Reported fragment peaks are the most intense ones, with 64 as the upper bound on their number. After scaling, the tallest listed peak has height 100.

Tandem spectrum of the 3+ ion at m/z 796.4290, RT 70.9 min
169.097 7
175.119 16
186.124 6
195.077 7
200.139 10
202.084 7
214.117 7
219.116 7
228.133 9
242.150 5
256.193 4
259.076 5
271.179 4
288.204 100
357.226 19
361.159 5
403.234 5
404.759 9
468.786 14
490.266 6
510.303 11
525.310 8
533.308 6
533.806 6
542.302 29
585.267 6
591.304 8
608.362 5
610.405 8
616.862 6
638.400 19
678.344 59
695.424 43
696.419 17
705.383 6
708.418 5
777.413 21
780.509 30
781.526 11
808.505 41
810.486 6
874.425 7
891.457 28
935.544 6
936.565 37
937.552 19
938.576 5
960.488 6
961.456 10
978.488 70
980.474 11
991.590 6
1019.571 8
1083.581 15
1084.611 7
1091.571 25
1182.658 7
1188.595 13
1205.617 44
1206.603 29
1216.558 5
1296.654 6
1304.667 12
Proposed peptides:
1. VTRPALGIQM[+15.9949]VNLSNVSTSDIR: near certain, 99%
Modified residues: oxidation on M10
Monoisotopic mass: 2386.2638 Da
Precursor mass error: +0.6 ppm
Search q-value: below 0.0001
Taxon: Streptococcus pneumoniae
Neutral mass: 2386.265 Da
Interpreted peaks:
| m/z | ion |
|---|---|
| 288.204 | y2 |
| 978.488 | y9 |
| 678.344 | y6 |
| 1205.617 | y11 |
| 695.424 | b7 |
| 808.505 | b8 |
| 936.565 | b9 |
| 780.509 | a8 |
| 542.302 | b10^2 |
| 891.457 | y8 |
| 1091.571 | y10 |
| 777.413 | y7 |
| 357.226 | b3 |
| 638.400 | b6 |
| 175.119 | y1 |
| 468.786 | b9^2 |
| 1188.595 | y11-17 |
| 200.139 | internal-NL-28 |
| 961.456 | y9-17 |
| 228.133 | internal-NL |
| 404.759 | b8^2 |
| 610.405 | a6 |
| 525.310 | b5 |
| 202.084 | internal-SN |
| 1182.658 | b11 |
| 169.097 | internal-PA |
| 874.425 | y8-17 |
| 214.117 | internal-VN |
| 490.266 | y4 |
| 186.124 | internal-VN-28 |
| 242.150 | internal-IQ |
| 403.234 | y3 |
| 271.179 | y2-17 |

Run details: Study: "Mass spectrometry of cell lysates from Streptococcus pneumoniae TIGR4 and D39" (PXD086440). Species in the dataset: Streptococcus pneumoniae TIGR4 and Streptococcus pneumoniae D39. Cell lysates of Streptococcus pneumoniae strains TIGR4, a TIGR4 prp deletion mutant and D39 were fractionated by size-exclusion chromatography to identify an unknown protease. Protein bands from SDS-PAGE of the collected fractions were excised and identified by LC-MS/MS. The sample: strain: TIGR4; genotype: wild type; material: cell lysate; extract: size-exclusion fractions 4-5, >10 kDa, SDS-PAGE band. The digesting enzyme was trypsin. These spectra were measured on Q Exactive HF.